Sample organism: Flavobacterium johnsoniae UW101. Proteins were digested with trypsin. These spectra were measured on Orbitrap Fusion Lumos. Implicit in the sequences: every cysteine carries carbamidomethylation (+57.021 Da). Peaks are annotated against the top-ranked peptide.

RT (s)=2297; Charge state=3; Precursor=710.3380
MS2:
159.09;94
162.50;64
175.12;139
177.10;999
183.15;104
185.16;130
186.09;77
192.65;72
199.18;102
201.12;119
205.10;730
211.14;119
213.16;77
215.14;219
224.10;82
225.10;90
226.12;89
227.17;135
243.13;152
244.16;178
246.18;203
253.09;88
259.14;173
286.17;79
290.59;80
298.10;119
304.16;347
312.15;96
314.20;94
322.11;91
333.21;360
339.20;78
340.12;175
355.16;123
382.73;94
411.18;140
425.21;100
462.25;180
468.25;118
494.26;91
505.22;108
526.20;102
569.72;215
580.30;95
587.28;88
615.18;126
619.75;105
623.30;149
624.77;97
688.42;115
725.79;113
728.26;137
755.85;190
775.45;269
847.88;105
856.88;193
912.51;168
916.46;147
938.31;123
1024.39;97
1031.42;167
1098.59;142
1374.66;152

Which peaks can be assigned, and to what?
a2 (177.10), b2 (205.10), y3 (333.21), b3 (304.16), y7 (775.45), LE-CO internal (215.14), y2 (246.18), y14^2+ (856.88), y12^2+ (755.85), y4 (462.25), SDH internal (340.12), y8 (912.51), b9 (1031.42), LE internal (243.13), y9 (1098.59), LL internal (227.17), VL-CO internal (185.16), HC internal (298.10), LS internal (201.12), y6 (688.42), y14-H2O^2+ (847.88), DWHS internal (526.20), LL-CO internal (199.18), imm. W (159.09), SLL internal (314.20), SDH-H2O internal (322.11), HS internal (225.10), DH internal (253.09), VL internal (213.16)

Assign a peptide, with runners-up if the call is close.
GFVLSDHCDWHSLLESVK
Confidence: 99%

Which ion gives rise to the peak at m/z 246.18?
What appears at m/z 246.18 is y2, namely the last 2 residues (VK), charge 1+.

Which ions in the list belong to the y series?
y2, y3, y4, y6, y7, y8, y9, y12 and y14.

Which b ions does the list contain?
b2, b3 and b9.